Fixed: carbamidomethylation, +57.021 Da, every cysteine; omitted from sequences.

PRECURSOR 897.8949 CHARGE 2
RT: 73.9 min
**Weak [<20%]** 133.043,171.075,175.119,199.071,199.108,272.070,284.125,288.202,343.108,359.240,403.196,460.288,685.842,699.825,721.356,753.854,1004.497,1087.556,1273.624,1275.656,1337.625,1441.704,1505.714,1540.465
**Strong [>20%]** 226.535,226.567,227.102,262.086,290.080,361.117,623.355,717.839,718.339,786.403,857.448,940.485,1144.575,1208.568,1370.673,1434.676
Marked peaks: 133.043 [a1+], 175.119 [y1+], 199.108 [int. PE-CO], 227.102 [int. PE], 262.086 [a2+], 272.070 [b2-H2O+], 284.125 [int. PEG], 288.202 [y2+], 290.080 [b2+], 343.108 [b3-H2O+], 359.240 [y3+], 361.117 [b3+], 460.288 [y4+], 623.355 [y5+], 685.842 [y12-CH4SO++], 717.839 [y12++], 718.339 [y12++ iso1], 786.403 [y6+], 857.448 [y7+], 940.485 [y8-CH4SO+], 1004.497 [y8+], 1087.556 [y9-CH4SO+], 1144.575 [y10-CH4SO+], 1208.568 [y10+], 1273.624 [y11-CH4SO+], 1337.625 [y11+], 1370.673 [y12-CH4SO+], 1434.676 [y12+], 1441.704 [y13-CH4SO+], 1505.714 [y13+]
Proposed peptide: CEAPEGFM(ox)AYYTALR
Confidence in the match: high, 99%
Theoretical neutral mass: 1793.7753 Da
Error: -0.0 ppm
Bond coverage: 12 of 14
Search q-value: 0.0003
Source protein: Peptidase S8 (CBS1_04240, A0ABX5QRB4)
Species: Fervidobacterium changbaicum

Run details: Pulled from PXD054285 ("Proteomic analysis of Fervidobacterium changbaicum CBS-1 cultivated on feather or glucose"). The biological source of the sample is Fervidobacterium changbaicum. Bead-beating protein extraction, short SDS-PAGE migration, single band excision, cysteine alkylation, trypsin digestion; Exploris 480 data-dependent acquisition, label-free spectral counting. Sample conditions: strain: CBS-1; genome: CP026721. Digestion of the proteins employed trypsin. Instrument | Orbitrap Exploris 480.